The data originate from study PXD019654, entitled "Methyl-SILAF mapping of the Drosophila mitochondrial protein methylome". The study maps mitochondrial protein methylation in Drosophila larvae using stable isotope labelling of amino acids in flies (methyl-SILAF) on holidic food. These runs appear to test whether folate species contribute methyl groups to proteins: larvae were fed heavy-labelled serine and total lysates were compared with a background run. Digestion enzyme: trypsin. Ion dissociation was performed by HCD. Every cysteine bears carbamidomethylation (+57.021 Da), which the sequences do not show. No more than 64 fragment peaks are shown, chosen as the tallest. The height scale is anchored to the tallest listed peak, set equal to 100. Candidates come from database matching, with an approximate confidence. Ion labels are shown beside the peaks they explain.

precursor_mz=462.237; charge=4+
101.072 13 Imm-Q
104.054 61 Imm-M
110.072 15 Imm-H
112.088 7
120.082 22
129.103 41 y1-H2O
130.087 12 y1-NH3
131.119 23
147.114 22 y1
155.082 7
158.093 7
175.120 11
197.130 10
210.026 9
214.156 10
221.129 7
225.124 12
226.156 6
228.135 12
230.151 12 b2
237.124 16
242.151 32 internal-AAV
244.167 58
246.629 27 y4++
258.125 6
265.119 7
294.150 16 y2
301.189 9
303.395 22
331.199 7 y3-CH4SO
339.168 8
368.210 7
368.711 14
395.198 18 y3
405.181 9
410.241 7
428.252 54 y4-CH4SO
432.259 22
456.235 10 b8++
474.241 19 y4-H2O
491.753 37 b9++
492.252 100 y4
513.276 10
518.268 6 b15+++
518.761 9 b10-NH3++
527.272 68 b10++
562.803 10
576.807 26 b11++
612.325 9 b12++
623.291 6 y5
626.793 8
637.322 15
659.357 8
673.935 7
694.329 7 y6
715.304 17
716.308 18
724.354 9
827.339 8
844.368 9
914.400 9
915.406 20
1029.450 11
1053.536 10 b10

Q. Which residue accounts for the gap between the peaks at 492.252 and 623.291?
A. A residue mass of 131.040, that of methionine (M), matches the observed gap of 131.039.

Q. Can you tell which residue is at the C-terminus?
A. Lysine, i.e. K.

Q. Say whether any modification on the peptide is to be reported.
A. Yes; oxidation on M16.

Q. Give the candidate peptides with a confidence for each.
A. KTDVTHTQAAVAMPTM[Oxidation]K
Chance of being right: 0.99

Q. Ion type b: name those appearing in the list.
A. b2, b8, b9, b10, b11, b12 and b15.

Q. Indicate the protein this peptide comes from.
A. Probable methylmalonate-semialdehyde/malonate-semialdehyde dehydrogenase [acylating], mitochondrial (CG17896, Q7KW39), residues 504 to 520; the same sequence is also encoded elsewhere (other genes: 2).

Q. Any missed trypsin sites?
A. Cleavage did not occur after K1; the total is 1.